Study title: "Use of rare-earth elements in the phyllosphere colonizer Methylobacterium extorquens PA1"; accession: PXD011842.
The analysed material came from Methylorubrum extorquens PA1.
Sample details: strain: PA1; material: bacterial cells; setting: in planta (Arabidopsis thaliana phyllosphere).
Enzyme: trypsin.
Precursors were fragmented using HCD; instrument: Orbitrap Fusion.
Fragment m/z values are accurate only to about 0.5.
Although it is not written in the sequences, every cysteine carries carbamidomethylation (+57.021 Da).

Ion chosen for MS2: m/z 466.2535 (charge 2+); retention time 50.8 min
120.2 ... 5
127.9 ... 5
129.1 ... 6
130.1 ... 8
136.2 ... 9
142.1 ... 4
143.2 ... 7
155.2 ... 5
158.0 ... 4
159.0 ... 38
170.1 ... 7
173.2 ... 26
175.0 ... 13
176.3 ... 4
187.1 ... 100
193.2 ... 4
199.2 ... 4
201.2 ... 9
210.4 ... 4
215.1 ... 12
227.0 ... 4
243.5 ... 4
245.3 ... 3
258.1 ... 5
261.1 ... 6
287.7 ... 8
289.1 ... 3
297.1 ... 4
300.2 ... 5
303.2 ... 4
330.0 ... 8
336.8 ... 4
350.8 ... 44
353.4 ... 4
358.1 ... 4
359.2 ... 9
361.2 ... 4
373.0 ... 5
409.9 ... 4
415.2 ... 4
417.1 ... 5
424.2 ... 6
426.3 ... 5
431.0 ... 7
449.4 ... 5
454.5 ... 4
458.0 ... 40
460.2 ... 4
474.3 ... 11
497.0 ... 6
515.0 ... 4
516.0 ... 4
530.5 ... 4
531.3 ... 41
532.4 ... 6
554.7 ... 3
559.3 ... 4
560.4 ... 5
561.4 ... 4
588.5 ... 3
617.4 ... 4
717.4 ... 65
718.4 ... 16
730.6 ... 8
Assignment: TLWGGIER - confident, 98%
PTMs: none | Formula: C42H66N12O12 | Explained intensity: 47% | Bonds covered: 5 of 7 | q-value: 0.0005 | Precursor neutral mass: 930.492 Da
Fragment annotation: 159.0 is imm(W); 175.0 is y(1); 187.1 is a(2); 215.1 is b(2); 359.2 is y(6)++; 417.1 is y(3); 474.3 is y(4); 531.3 is y(5); 532.4 is y(5) isotope; 717.4 is y(6); 718.4 is y(6) isotope